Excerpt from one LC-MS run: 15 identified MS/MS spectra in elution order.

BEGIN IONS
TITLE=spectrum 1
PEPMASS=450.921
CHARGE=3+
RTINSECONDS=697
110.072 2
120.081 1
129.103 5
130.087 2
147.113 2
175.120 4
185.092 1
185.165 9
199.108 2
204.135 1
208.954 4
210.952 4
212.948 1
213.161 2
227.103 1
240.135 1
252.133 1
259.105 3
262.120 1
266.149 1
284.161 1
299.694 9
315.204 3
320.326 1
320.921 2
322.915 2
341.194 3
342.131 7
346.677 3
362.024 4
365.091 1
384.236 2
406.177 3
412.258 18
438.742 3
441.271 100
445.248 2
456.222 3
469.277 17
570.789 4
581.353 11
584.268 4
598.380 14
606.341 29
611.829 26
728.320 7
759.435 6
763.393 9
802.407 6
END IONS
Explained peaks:
y1 175.12
y5 598.38
y5++ 299.69
y8++ 441.27
y11++ 611.83
y5-NH3 581.35
y7-NH3++ 384.24
b4-NH3++ 227.10
prec-NH3+++ 445.25
internal PS 185.09
internal PSV-H2O 266.15
internal PSV 284.16
internal PED 342.13
Best hit: KPEDPSVPGLRR (0.90)
PTMs: none
Likely co-fragmented peptide: VLSGNFQHGPPAK [z=3] - y1 147.11, b2 213.16, y3 315.20, y4 412.26, y5 469.28, y6 606.34

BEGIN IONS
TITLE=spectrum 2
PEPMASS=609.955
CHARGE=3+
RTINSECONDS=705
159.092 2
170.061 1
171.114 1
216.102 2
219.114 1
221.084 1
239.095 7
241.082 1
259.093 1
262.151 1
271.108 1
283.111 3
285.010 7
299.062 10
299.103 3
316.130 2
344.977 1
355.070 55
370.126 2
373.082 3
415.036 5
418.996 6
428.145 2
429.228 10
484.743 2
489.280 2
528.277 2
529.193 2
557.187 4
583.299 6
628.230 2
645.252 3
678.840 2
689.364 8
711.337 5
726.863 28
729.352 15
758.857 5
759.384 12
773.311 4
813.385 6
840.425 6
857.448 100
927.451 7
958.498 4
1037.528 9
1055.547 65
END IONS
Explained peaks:
y4 489.28
y6 689.36
y8 857.45
y8++ 429.23
y9 958.50
y10 1055.55
y10++ 528.28
b2 316.13
b5 645.25
b6 773.31
y8-NH3 840.43
y10-H2O 1037.53
y11-H2O++ 583.30
internal EE-H2O 241.08
internal EE 259.09
imm W 159.09
Best hit: WEEEAQPTPAAERGEK (0.90)
PTMs: none

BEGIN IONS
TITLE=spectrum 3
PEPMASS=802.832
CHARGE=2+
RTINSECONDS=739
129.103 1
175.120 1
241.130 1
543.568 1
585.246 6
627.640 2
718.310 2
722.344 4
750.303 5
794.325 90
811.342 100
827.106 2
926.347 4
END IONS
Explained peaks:
y1 175.12
y4 585.25
y6 811.34
b6 794.33
b2-NH3 241.13
Best hit: TRFNC(cam)DPESC(cam)YR (0.90)
PTMs: carbamidomethylation on C5 and carbamidomethylation on C10

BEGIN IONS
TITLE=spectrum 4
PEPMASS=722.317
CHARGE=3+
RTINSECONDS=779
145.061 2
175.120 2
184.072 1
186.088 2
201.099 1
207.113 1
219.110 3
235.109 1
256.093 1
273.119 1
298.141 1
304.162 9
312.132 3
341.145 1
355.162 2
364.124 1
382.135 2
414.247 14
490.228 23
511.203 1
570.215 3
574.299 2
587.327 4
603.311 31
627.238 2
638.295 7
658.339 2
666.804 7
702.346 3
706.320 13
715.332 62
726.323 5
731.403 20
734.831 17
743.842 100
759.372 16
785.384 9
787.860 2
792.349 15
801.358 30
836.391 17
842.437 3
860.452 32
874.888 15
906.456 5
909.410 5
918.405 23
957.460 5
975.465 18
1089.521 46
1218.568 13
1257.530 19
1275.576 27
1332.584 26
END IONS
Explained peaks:
y1 175.12
y2 304.16
y4 490.23
y5 603.31
y6 731.40
y7 860.45
y8 975.47
y9 1089.52
y10 1218.57
y11 1275.58
y11++ 638.30
y12 1332.58
y12++ 666.80
y13++ 715.33
y14++ 743.84
y15++ 801.36
y16++ 874.89
y17++ 918.41
b2 145.06
y7-H2O 842.44
y8-H2O 957.46
y13-H2O++ 706.32
y14-H2O++ 734.83
y15-H2O++ 792.35
y17-H2O++ 909.41
b3-H2O 184.07
b4-H2O 312.13
internal GQ 186.09
internal SF-CO 207.11
internal SF 235.11
internal SGQ 273.12
internal PGGE 341.15
internal PGGEND 570.22
Best hit: GSGQSFDGPGGENDEKLGEER (0.99)
PTMs: none

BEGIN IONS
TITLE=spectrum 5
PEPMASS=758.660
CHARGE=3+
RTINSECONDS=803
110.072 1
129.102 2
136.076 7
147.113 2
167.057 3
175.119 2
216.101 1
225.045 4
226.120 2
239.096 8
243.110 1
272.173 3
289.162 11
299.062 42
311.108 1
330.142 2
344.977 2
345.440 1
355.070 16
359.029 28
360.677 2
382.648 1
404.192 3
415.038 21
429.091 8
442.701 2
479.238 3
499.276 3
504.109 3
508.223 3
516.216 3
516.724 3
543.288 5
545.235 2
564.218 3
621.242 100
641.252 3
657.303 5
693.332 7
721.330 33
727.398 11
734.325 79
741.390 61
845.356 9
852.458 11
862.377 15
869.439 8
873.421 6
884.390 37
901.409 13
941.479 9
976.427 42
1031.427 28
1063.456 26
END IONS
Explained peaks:
y1 175.12
y3 289.16
y4 404.19
y5 564.22
y6 621.24
y7 734.33
y8 862.38
y9 976.43
y10 1063.46
b2 216.10
b9 901.41
y8-NH3 845.36
b5-NH3 508.22
b8-NH3 721.33
b8-H2O++ 360.68
b9-NH3 884.39
b9-NH3++ 442.70
b10-NH3 1031.43
b10-NH3++ 516.22
b12-NH3++ 641.25
a9 873.42
internal NQ 243.11
internal YM(ox) 311.11
internal SNQ 330.14
imm H 110.07
imm Y 136.08
Best hit: QSTAHGGVYM(ox)YSNQIGC(cam)DGGR (0.99)
PTMs: oxidation on M10 and carbamidomethylation on C17

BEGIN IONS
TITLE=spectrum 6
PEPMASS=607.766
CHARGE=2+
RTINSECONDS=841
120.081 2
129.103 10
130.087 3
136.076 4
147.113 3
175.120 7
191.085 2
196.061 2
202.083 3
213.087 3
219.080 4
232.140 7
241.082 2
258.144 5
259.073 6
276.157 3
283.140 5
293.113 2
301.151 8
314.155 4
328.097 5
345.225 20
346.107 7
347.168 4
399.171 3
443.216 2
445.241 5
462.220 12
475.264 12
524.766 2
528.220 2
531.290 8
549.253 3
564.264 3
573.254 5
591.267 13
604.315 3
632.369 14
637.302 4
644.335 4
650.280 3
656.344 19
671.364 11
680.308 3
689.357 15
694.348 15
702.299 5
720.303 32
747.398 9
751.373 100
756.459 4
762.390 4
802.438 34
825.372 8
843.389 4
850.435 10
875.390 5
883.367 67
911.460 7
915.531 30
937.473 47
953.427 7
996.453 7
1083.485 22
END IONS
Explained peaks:
y1 147.11
y2 276.16
y4 462.22
y5 591.27
y6 720.30
y7 883.37
y8 996.45
y9 1083.49
b2 219.08
y1-H2O 129.10
y1-NH3 130.09
y2-H2O 258.14
y5-H2O 573.25
y6-H2O 702.30
b3-H2O 314.16
a2 191.09
imm Y 136.08
Best hit: MSIYEEGEEK (0.99)
PTMs: none

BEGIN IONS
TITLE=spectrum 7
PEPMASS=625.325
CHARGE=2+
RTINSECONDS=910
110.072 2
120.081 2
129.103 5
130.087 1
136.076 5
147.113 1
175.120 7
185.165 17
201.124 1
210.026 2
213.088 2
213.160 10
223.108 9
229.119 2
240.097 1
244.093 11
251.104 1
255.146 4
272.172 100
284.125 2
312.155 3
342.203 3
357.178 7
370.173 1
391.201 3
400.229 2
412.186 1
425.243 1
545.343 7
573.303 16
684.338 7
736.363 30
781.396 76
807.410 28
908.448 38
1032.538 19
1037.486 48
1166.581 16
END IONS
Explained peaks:
y1 175.12
y2 272.17
y5 573.30
y6 736.36
y8 908.45
y9 1037.49
b2 213.16
b3 342.20
y2-NH3 255.15
y3-NH3 370.17
b4-H2O 425.24
a2 185.17
internal VE-CO 201.12
internal DP 213.09
internal YS-CO 223.11
internal VE 229.12
internal YS 251.10
internal VDP 312.16
imm Y 136.08
Best hit: LVETAYSVDPR (0.99)
PTMs: none

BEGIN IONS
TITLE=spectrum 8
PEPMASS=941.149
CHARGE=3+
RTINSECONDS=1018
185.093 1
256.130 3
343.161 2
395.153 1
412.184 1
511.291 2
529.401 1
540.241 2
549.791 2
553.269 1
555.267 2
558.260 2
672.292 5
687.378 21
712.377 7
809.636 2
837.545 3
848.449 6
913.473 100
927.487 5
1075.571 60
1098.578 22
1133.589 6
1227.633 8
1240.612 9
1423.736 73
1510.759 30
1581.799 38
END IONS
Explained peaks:
y7 687.38
y9 913.47
y11 1098.58
y11++ 549.79
y12 1227.63
y14 1423.74
y14++ 712.38
y15 1510.76
y16 1581.80
y22++ 1075.57
b2 185.09
b3 256.13
b4 343.16
b6 558.26
b7 672.29
b13 1240.61
b5-H2O 412.18
b6-H2O 540.24
Best hit: SPASSQNPSLSALASPVEGKPEPAGVSTR (0.90)
PTMs: none

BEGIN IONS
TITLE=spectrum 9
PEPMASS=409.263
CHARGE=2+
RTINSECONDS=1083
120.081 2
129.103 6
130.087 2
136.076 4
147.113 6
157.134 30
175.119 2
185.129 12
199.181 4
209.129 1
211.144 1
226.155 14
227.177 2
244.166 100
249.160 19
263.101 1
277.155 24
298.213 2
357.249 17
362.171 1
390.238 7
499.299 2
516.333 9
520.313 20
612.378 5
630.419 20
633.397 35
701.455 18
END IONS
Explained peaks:
y1 147.11
y2 244.17
y3 357.25
y4 520.31
y5 633.40
b2 185.13
b3 298.21
y1-H2O 129.10
y1-NH3 130.09
y2-H2O 226.16
a2 157.13
internal LL-CO 199.18
internal IP 211.14
internal LL 227.18
internal LY-CO 249.16
internal LY 277.16
internal LLY 390.24
imm Y 136.08
Best hit: ALLYIPK (0.99)
PTMs: none

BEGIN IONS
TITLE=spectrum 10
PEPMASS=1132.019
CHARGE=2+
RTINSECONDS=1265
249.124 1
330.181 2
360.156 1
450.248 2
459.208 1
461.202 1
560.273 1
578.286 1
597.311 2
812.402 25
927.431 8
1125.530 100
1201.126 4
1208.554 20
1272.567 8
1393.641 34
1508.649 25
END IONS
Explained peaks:
y3 450.25
y4 597.31
y6 812.40
y7 927.43
y9 1125.53
y10 1272.57
b5 578.29
y12-CH4SO 1393.64
b3-H2O 330.18
b5-H2O 560.27
internal TF 249.12
internal TELD 459.21
Best hit: VTFTELDGQM(ox)PTDSQFQFR (0.90)
PTMs: oxidation on M10

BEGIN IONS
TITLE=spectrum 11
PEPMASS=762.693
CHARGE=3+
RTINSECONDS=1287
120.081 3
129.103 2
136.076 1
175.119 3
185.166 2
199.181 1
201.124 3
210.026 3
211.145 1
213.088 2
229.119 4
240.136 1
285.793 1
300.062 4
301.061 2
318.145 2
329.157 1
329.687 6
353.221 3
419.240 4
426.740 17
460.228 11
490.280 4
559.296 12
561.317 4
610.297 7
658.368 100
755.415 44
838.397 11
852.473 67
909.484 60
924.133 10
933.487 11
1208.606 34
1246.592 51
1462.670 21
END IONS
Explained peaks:
y1 175.12
y3 419.24
y4 490.28
y5 561.32
y6 658.37
y6++ 329.69
y9 933.49
y12 1246.59
internal PAA 240.14
imm F 120.08
Best hit: SAGDFTFSVQPDTSSTPAAPFR (0.90)
PTMs: none

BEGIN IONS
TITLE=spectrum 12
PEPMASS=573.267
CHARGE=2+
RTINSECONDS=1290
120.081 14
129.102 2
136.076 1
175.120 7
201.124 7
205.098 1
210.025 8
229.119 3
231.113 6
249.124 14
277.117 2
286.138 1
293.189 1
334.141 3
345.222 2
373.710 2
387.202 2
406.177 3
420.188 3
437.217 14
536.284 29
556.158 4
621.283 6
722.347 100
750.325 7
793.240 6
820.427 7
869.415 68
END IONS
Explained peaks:
y1 175.12
y3 437.22
y4 536.28
y6 722.35
y7 869.42
b2 277.12
y3-NH3 420.19
b3-H2O 406.18
a2 249.12
internal EV-CO 201.12
internal FG 205.10
internal EV 229.12
internal GEV 286.14
internal FGE 334.14
imm F 120.08
Best hit: EFFGEVFDR (0.99)
PTMs: none

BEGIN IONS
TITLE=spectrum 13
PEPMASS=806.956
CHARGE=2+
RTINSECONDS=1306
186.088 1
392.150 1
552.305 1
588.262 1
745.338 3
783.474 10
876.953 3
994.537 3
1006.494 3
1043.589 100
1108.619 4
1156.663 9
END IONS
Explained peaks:
y7 783.47
y9 1043.59
y10 1156.66
b2 186.09
b6-H2O 552.31
Best hit: GQIGTLPYPSPLTLR (0.90)
PTMs: none

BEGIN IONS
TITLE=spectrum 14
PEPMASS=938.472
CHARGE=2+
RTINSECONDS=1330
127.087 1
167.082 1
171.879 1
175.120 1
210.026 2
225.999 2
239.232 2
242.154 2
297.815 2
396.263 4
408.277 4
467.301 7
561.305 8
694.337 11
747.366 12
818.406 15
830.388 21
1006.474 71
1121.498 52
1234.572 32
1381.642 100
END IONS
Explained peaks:
y1 175.12
y5 561.31
y7 747.37
y8 818.41
y10 1006.47
y11 1121.50
y12 1234.57
y13 1381.64
a2 127.09
Best hit: GPLGGLFLDSTAGESEVAR (0.90)
PTMs: none

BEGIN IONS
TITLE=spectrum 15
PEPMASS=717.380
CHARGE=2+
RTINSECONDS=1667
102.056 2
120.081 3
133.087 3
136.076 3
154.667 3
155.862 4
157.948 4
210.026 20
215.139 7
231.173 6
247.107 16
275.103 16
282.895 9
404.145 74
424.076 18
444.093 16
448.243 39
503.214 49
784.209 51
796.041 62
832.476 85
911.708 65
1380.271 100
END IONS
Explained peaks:
y4 448.24
y8 832.48
b2 275.10
b3 404.15
b4 503.21
a2 247.11
internal LT 215.14
imm E 102.06
imm Y 136.08
Best hit: (pyro)-QYEVVSALLTEAK (0.90)
PTMs: cyclisation to pyroglutamate on the N-terminus

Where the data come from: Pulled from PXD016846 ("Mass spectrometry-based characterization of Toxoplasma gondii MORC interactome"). Species in the dataset: Toxoplasma gondii RH and Toxoplasma gondii PRU. The study asks which proteins bind the Toxoplasma gondii MORC protein, a transcriptional repressor of sexual commitment. HA-Flag-tagged MORC was affinity purified from tachyzoites of two strains (RH and Pru, both lacking ku80), and the co-purified proteins were separated by gel and identified by tandem mass spectrometry. Sample conditions: genotype: HA-Flag-tagged MORC, ku80 knockout; material: parasite cell extract, affinity purified eluate gel band; treatment: anti-FLAG pull-down of MORC. Cleaved with trypsin.